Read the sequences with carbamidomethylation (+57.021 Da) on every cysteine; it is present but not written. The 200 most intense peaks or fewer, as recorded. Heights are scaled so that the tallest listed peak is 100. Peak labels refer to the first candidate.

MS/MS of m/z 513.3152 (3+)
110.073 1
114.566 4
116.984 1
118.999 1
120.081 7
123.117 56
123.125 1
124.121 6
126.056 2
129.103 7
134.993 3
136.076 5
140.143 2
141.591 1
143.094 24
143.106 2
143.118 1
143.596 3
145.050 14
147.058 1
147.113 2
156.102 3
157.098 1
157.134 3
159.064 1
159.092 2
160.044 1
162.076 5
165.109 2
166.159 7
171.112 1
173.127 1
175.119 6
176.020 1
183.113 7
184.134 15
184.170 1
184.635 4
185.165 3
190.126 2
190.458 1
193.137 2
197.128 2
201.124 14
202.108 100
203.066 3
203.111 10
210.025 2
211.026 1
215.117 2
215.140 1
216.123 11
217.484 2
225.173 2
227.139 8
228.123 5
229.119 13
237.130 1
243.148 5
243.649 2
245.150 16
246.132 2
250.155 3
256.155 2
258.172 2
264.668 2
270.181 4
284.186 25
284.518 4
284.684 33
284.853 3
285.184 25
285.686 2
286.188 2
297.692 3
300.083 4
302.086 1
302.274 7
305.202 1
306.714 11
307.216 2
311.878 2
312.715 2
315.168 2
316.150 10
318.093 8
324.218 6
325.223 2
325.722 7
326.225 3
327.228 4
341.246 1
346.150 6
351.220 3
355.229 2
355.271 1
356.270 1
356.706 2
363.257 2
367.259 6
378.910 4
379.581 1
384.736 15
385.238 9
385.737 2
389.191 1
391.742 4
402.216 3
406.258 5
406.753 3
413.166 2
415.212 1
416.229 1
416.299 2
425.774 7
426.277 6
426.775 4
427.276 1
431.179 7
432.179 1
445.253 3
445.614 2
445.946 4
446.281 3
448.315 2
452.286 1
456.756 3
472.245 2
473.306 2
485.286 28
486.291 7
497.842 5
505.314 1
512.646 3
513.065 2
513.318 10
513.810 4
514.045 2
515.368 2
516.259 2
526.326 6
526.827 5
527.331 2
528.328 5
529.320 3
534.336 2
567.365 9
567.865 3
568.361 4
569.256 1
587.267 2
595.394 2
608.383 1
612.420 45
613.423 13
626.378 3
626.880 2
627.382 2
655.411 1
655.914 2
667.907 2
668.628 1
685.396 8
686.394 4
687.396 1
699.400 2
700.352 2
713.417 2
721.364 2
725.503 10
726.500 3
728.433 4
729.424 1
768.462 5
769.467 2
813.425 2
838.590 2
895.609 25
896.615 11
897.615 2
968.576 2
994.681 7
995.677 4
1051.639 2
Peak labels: 175.119 = y1; 416.299 = y3; 515.368 = y4; 612.420 = y5; 306.714 = y5++; 725.503 = y6; 363.257 = y6++; 838.590 = y7; 895.609 = y8; 994.681 = y9; 497.842 = y9++; 655.411 = y12++; 229.119 = b2; 316.150 = b3; 431.179 = b4; 700.352 = b7; 595.394 = y5-NH3; 413.166 = b4-H2O; 201.124 = a2; 513.318 = p+++; 769.467 = p++; 270.181 = int LVG; 300.083 = int DSD-H2O; 318.093 = int DSD; 325.223 = int PVK; 307.216 = y5++ isotope; 432.179 = b4 isotope; 613.423 = y5 isotope; 726.500 = y6 isotope; 896.615 = y8 isotope; 897.615 = y8 2nd isotope; 995.677 = y9 isotope
Peptide candidates: {"LDSDLVGLIPVKLR": "99%"}
Error: -0.1 ppm
Share of listed intensity explained: 23%
Backbone bonds with an ion: 11 of 13
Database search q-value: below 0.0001
Protein match: CbbX protein (cbbX, D8LPQ0)
Protein positions: 139-152
Precursor neutral mass: 1536.924 Da

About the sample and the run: Sample: Ectocarpus siliculosus. Sample details: strain: Ec32; material: histones from isolated nuclei; extract: acid-extracted histones, SDS-PAGE gel band, protease digest. Digested with trypsin. How were the spectra acquired? On Q Exactive HF-X, using HCD.